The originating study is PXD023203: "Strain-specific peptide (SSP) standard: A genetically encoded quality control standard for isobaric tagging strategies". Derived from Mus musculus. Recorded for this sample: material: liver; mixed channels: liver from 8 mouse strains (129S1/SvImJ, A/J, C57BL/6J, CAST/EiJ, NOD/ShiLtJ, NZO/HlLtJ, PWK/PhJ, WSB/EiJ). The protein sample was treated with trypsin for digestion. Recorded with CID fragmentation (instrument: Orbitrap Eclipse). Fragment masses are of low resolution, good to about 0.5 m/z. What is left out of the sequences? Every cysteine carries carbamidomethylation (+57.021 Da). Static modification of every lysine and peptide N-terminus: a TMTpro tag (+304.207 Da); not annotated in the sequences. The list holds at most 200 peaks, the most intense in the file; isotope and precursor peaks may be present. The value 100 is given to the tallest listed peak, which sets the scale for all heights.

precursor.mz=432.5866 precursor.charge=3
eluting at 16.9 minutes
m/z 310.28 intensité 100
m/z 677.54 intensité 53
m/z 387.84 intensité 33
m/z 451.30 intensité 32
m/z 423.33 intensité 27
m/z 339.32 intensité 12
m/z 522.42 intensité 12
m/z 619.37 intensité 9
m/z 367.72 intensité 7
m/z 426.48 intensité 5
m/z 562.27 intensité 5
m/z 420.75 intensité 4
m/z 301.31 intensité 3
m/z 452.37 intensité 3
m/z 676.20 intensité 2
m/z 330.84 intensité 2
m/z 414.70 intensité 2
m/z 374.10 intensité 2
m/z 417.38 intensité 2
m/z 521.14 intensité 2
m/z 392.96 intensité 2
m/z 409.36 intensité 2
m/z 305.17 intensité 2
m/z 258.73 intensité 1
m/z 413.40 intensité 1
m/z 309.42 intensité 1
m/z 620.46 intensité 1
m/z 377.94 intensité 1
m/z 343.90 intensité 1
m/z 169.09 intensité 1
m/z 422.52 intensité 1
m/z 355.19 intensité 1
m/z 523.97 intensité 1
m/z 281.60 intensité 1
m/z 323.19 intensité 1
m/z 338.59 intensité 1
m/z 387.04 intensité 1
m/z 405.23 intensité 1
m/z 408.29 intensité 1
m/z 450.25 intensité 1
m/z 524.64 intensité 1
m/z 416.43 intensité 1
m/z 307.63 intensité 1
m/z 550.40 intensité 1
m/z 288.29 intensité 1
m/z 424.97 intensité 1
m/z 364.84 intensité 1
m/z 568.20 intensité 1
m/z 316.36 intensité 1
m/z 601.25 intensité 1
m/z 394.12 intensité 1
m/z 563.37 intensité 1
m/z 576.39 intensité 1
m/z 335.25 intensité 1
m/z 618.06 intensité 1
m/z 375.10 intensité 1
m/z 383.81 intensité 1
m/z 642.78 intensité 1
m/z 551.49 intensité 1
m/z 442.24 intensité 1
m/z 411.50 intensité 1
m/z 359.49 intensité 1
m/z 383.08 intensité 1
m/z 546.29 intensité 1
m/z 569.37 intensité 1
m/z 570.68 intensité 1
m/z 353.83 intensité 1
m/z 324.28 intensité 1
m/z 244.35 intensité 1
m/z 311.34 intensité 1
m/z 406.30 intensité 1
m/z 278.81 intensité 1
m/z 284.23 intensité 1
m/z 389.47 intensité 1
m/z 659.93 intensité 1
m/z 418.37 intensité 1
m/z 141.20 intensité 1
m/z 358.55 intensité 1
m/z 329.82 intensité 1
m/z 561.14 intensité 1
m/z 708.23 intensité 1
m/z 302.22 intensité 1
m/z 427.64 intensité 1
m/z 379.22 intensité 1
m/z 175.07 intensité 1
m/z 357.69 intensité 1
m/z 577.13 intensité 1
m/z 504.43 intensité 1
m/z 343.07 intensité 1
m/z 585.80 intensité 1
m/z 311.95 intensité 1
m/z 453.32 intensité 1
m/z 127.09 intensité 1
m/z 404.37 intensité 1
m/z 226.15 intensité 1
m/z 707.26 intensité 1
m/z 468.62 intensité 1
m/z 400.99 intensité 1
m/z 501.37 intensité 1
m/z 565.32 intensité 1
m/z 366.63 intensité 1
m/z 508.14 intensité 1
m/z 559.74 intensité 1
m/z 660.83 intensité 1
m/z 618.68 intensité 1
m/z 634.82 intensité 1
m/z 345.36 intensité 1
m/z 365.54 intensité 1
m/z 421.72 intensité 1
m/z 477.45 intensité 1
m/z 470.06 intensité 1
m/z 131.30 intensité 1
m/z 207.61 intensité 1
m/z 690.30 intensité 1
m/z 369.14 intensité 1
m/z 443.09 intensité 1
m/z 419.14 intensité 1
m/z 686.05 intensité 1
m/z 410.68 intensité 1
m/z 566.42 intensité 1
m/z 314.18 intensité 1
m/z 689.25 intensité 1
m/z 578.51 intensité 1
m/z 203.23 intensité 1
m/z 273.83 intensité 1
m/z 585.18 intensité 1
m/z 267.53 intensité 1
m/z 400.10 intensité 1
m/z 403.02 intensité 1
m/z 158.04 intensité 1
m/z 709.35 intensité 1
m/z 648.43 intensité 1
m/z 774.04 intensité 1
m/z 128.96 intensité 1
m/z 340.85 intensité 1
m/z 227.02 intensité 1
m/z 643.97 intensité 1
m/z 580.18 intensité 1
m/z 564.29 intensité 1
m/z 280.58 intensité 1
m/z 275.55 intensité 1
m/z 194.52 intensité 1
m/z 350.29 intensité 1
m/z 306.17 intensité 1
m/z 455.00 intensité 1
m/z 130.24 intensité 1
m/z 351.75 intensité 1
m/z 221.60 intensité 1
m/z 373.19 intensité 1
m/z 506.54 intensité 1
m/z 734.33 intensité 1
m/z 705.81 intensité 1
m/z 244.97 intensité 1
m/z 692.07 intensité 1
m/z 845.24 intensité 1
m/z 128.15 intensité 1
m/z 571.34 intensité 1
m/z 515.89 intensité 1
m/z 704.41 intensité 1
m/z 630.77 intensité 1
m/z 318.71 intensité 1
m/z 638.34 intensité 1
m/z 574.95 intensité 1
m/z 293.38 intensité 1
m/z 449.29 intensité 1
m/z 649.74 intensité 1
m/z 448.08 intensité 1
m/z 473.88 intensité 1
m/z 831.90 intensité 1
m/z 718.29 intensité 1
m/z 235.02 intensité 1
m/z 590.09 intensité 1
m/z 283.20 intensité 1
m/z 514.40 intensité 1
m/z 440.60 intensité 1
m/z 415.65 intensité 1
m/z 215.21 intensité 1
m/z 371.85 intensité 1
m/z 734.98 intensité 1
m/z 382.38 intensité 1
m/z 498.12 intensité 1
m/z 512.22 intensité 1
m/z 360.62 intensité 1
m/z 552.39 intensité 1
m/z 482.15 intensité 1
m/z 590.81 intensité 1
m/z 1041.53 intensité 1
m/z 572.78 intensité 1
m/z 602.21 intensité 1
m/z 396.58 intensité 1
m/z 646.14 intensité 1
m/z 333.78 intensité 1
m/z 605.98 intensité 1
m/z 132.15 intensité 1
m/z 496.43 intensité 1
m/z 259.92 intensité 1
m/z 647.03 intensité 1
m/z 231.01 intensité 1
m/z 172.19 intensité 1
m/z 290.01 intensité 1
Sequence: AEDGPAK [strong, 95%]
Modified residues: only the fixed ones; Mass error: +0.1 ppm; Share of listed intensity explained: 75%; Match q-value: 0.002; Protein match: Neuromodulin (Gap43, P06837); Protein positions: 147-153; Protein's organism: Mus musculus
Interpreted peaks:
mz,ion
310.28,y3++
339.32,b4++
387.84,b5++
423.33,b6++
426.48,precursor-H2O+++
451.30,y1+
452.37,y1+ iso1
522.42,y2+
619.37,y3+
620.46,y3+ iso1
676.20,y4+
677.54,b4+